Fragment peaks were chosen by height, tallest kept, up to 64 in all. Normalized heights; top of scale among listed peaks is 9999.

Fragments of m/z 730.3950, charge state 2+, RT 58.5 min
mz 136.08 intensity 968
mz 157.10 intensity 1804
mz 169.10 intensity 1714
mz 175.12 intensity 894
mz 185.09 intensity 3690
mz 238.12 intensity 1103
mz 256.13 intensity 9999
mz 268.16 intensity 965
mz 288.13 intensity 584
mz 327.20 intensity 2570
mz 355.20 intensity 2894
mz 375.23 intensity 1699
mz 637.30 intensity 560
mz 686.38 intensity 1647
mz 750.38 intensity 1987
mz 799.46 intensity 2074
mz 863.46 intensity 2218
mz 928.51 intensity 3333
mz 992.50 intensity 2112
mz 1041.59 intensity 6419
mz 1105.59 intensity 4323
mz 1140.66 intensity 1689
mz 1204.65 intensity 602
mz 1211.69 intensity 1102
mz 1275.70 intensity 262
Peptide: SPAVLQ(+0.98)LIM(+15.99)DSLR
P(correct): 0.99
Modifications: deamidation on Q6 and oxidation on M9
Chemical formula: C63H110N16O21S
Theoretical neutral mass: 1458.7752 Da
Precursor mass error: +0.2 ppm
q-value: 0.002
Labelled peaks: a2 at 157.10, PA internal at 169.10, y1 at 175.12, b2 at 185.09, b3-H2O at 238.12, b3 at 256.13, PAV internal at 268.16, a4 at 327.20, b4 at 355.20, y3 at 375.23, y5 at 637.30, y6-CH4SO at 686.38, y6 at 750.38, y7-CH4SO at 799.46, y7 at 863.46, y8-CH4SO at 928.51, y8 at 992.50, y9-CH4SO at 1041.59, y9 at 1105.59, y10-CH4SO at 1140.66, y10 at 1204.65, y11-CH4SO at 1211.69, y11 at 1275.70

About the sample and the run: Enzymatic digestion was performed using trypsin. Spectrometer: Q Exactive HF.